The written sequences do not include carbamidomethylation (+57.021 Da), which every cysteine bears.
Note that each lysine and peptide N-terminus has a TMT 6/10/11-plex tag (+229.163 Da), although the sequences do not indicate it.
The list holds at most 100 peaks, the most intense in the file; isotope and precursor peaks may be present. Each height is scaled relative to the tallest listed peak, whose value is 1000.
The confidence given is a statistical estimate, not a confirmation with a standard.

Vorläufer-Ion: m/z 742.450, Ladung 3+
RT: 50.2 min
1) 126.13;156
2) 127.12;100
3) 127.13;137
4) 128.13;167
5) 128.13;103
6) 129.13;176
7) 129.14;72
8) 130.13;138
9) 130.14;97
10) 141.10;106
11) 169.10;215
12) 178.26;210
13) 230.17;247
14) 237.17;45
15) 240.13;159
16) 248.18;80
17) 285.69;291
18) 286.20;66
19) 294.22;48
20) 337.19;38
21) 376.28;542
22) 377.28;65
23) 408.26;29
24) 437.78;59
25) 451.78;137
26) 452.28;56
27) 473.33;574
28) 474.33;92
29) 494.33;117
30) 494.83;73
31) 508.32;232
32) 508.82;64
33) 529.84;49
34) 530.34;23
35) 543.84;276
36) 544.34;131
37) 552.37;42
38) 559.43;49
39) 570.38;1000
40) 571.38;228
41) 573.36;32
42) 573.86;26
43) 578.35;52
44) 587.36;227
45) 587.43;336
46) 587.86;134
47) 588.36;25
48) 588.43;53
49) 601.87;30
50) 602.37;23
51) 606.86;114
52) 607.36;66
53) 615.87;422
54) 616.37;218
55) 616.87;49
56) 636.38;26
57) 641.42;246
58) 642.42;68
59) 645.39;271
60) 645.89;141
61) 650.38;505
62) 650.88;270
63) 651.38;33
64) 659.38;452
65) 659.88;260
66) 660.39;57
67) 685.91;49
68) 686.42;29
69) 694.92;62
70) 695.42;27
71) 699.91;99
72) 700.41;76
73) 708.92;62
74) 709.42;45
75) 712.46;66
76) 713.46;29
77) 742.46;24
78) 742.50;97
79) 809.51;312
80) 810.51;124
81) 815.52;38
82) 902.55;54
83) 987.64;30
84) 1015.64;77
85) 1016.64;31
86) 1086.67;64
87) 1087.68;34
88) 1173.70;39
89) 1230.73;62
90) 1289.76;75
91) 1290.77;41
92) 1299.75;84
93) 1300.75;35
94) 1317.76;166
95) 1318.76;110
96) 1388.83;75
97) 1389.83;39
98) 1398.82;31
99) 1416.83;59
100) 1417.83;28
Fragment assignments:
ion	m/z
reporter ion	126.13
reporter ion	127.12
reporter ion	127.13
reporter ion	128.13
reporter ion	128.13
reporter ion	129.13
reporter ion	129.14
reporter ion	130.13
reporter ion	130.14
internal PA-CO	141.10
internal PA	169.10
intact tag	230.17
y2^2	237.17
internal PAA	240.13
y3^2	285.69
y3^2+i	286.20
b1^2	294.22
internal PAAP	337.19
y1	376.28
y1+i	377.28
b3^2	408.26
b4^2	451.78
b4^2+i	452.28
y2	473.33
y2+i	474.33
b5^2	508.32
b5^2+i	508.82
b6^2	543.84
b6^2+i	544.34
y3-H2O	552.37
a1	559.43
y3	570.38
y3+i	571.38
b7-H2O^2	578.35
b7^2	587.36
b1	587.43
b7^2+i	587.86
b7^2+2i	588.36
b1+i	588.43
b8-H2O^2	606.86
b8-H2O^2+i	607.36
b8^2	615.87
b8^2+i	616.37
b8^2+2i	616.87
y4	641.42
y4+i	642.42
b9-H2O^2	650.38
b9-H2O^2+i	650.88
b9-H2O^2+2i	651.38
b9^2	659.38
b9^2+i	659.88
b9^2+2i	660.39
b10-H2O^2	699.91
b10-H2O^2+i	700.41
b10^2	708.92
b10^2+i	709.42
y5	712.46
y5+i	713.46
y6	809.51
y6+i	810.51
b3	815.52
b4	902.55
a5	987.64
b5	1015.64
b5+i	1016.64
b6	1086.67
b6+i	1087.68
b7	1173.70
b8	1230.73
a9	1289.76
a9+i	1290.77
b9-H2O	1299.75
b9-H2O+i	1300.75
b9	1317.76
b9+i	1318.76
a10	1388.83
a10+i	1389.83
b10-H2O	1398.82
b10	1416.83
b10+i	1417.83
First choice: KPMSLASGSVPAAPPK - 99%
Bond coverage: 14 of 15 | Observed mass: 2224.328 Da | Order taken from the database: P2-M3

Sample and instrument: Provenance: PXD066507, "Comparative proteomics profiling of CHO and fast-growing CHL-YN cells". Species: Cricetulus griseus. The sample: tmt channels: CHO-K1-IgG cells, CHL-YN-IgG cells, lung tissue (triplicates); fraction: 23. Proteins were cut into peptides with trypsin. Spectra were acquired by HCD fragmentation; the instrument was Orbitrap Fusion Lumos.